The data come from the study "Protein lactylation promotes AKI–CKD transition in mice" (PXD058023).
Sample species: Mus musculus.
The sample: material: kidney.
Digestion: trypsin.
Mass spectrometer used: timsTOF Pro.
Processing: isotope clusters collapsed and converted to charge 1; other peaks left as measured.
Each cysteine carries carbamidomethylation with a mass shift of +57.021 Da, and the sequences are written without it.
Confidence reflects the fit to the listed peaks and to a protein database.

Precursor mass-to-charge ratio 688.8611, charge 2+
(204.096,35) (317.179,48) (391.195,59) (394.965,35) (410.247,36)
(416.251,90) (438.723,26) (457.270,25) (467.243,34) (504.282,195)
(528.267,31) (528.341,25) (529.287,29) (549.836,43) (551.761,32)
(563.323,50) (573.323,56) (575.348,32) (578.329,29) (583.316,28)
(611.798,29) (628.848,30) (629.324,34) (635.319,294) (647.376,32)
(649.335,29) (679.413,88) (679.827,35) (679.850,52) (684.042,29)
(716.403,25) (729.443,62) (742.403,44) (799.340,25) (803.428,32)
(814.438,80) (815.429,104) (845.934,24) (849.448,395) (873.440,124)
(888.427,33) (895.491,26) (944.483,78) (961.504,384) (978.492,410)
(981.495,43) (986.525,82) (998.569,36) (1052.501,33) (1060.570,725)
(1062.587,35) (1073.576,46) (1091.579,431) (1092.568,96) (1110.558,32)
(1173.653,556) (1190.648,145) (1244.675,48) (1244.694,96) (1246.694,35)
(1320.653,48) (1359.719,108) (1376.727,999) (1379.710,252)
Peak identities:
y8: 1091.579
y7: 978.492
y6: 849.448
y5: 635.319
y4: 504.282
y9: 1190.648
b7: 873.440
b8: 986.525
y3: 391.195
p-H2O++: 679.850
y8-H2O: 1073.576
b6: 742.403
b5: 528.267
internal IEK(hib): 457.270
Candidate: GEVIEK(hib)MLTDR
P(correct): 90%
Modified residues: hydroxyisobutyrylation on K6
Formula: C58H101N15O21S
Calculated mass: 1375.7017 Da
Intensity explained: 32%
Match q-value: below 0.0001
Stretches of unproven order: G1-E2, T9-R11